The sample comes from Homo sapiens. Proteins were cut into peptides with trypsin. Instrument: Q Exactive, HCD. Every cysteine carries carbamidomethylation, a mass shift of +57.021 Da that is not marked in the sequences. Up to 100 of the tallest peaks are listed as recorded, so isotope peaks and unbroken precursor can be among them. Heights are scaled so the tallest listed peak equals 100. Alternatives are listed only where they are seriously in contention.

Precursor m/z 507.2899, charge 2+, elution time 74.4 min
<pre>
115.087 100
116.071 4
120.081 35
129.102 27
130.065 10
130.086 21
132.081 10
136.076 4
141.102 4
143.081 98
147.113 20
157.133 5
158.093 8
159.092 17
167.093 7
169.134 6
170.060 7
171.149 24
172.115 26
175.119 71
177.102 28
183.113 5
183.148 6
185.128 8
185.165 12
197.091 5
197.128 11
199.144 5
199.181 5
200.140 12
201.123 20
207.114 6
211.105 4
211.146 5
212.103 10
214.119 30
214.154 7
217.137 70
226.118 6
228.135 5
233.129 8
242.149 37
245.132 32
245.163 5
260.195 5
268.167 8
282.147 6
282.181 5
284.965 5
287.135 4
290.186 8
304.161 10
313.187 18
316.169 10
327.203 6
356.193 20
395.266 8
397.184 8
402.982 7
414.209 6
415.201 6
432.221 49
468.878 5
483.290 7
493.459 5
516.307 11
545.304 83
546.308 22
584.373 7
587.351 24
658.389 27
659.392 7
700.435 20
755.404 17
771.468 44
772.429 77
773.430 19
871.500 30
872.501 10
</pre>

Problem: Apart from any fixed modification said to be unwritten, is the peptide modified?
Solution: Yes, the peptide has carbamylation on the N-terminus.

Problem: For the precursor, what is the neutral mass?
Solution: By the relation M = (m/z − 1.00728) × 2, M is 1012.565 Da.

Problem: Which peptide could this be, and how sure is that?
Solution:
  [Carbamyl]-VVNLLQER (fairly confident)

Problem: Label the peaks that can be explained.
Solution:
ion	m/z
a1	115.087
b1	143.081
y1-NH3	158.093
y1	175.119
int NL-CO	200.140
int VN	214.119
a2	214.154
int NL	228.135
b2	242.149
y2-NH3	287.135
y2	304.161
int VNL	327.203
b3	356.193
y3-H2O	414.209
y3	432.221
y4	545.304
y4 isotope	546.308
y5	658.389
y5 isotope	659.392
y6-NH3	755.404
y6	772.429
y6 isotope	773.430
y7	871.500
y7 isotope	872.501